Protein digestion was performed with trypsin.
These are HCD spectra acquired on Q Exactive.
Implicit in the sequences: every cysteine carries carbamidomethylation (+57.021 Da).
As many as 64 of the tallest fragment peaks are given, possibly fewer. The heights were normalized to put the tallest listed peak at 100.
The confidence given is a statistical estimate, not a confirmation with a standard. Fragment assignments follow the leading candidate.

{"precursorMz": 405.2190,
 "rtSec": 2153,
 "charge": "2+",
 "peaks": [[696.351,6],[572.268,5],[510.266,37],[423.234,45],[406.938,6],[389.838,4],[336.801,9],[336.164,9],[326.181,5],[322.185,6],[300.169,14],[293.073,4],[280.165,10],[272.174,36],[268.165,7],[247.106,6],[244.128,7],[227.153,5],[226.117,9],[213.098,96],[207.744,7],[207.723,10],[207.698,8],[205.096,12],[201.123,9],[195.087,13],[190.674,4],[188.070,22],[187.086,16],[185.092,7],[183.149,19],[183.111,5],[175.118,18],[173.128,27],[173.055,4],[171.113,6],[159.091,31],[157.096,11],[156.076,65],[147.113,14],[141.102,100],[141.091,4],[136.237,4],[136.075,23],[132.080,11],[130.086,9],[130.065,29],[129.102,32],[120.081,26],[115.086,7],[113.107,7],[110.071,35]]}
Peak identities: 156.076 [y1 +H], 213.098 [y2 +G], 326.181 [y3 +I], 423.234 [y4 +P], 510.266 [y5 +S], 696.351 [y6 +W], 300.169 [b2 +IW], 195.087 [y2-H2O], 272.174 [a2], 268.165 [internal PIG], 110.071 [imm(H)], 159.091 [imm(W)]
Top hit: IWSPIGH [very strong, 99%]
Modifications: none
Molecular formula: C39H56N10O9
Monoisotopic mass: 808.4232 Da
Order not fixed by the main ion series: none